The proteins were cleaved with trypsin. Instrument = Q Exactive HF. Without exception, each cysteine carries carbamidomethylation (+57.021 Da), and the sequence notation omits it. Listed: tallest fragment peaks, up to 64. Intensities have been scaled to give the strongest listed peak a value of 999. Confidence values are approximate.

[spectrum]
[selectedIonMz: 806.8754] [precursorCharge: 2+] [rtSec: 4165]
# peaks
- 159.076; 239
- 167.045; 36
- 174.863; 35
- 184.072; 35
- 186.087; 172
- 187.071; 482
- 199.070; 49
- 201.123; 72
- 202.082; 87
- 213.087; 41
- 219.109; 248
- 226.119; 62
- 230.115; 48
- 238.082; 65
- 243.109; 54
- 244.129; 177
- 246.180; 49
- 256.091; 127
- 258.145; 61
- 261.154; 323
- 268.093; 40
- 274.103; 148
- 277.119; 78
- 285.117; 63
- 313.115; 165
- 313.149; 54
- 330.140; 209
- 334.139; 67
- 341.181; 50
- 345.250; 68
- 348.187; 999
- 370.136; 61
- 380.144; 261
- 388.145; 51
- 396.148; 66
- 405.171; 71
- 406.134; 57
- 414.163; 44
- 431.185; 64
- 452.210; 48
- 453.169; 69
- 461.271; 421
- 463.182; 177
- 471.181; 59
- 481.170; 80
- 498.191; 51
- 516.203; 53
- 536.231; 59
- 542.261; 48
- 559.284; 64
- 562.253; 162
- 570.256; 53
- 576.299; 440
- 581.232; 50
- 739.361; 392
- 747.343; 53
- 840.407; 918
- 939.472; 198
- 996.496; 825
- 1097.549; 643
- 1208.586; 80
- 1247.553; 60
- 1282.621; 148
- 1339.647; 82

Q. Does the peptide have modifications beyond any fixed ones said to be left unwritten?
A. Negative.

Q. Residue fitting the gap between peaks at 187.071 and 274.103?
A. Taking the difference yields 87.032, in agreement with serine (S), residue mass 87.032.

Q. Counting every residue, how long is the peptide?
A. The peptide is 16 residues long.

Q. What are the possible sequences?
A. {"GESGGQTGVTYDISNK": "99%"}

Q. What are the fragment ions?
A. 261.154 [y2]; 348.187 [y3]; 461.271 [y4]; 576.299 [y5]; 739.361 [y6]; 840.407 [y7]; 939.472 [y8]; 996.496 [y9]; 1097.549 [y10]; 1282.621 [y12]; 1339.647 [y13]; 187.071 [b2]; 274.103 [b3]; 388.145 [b5]; 516.203 [b6]; 244.129 [y2-NH3]; 1208.586 [y11-NH3]; 256.091 [b3-H2O]; 313.115 [b4-H2O]; 370.136 [b5-H2O]; 498.191 [b6-H2O]; 1247.553 [b13-H2O]; 159.076 [a2]; 184.072 [int SN-H2O]; 186.087 [int GQ]; 201.123 [int VT]; 202.082 [int SN]; 230.115 [int QT]; 243.109 [int GGQ]; 258.145 [int TGV]; 330.140 [int SGGQ]; 380.144 [int TYD]